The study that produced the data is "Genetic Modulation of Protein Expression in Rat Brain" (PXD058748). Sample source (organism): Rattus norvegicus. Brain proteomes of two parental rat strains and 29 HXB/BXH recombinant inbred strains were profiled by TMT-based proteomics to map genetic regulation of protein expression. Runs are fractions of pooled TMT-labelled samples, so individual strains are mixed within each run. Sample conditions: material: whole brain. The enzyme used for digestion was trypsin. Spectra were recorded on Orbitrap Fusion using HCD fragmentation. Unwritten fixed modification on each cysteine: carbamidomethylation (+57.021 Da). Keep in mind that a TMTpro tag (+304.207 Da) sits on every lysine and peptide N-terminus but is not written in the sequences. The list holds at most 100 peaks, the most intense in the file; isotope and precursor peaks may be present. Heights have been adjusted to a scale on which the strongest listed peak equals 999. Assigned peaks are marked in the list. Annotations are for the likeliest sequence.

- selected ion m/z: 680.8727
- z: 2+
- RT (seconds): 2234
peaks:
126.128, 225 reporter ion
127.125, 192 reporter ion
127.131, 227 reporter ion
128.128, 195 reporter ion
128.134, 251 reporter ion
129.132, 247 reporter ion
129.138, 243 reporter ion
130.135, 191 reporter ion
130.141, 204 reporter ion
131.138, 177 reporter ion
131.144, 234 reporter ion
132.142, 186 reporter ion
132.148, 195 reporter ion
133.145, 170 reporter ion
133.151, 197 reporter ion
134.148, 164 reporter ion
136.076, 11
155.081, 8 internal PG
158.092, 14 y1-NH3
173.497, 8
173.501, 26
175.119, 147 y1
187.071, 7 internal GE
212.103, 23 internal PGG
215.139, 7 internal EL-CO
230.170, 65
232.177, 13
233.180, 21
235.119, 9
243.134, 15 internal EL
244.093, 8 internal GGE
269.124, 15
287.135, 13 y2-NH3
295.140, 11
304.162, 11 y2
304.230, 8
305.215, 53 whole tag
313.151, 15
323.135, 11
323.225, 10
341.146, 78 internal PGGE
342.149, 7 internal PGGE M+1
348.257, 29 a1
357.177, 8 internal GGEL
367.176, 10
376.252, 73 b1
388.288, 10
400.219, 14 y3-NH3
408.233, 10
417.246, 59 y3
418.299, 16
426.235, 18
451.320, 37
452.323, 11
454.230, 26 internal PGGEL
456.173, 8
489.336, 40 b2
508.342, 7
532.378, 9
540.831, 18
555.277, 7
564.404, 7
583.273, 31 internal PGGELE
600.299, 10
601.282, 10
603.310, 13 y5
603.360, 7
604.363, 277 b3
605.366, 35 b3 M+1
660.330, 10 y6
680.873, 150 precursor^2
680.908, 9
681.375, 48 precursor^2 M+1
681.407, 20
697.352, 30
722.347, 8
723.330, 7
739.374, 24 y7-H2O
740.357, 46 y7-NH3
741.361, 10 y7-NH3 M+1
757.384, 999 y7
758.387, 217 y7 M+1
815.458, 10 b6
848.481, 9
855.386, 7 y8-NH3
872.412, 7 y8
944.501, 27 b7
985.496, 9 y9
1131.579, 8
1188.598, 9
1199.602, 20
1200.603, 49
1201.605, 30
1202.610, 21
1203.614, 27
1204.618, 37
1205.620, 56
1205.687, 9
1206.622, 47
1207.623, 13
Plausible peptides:
1. ALDPGGELER [0.99]
Mods: only the fixed ones
Monoisotopic mass: 1359.7319 Da
Error: -0.8 ppm
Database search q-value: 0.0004
Measured neutral mass: 1359.731 Da
Order taken from the database: none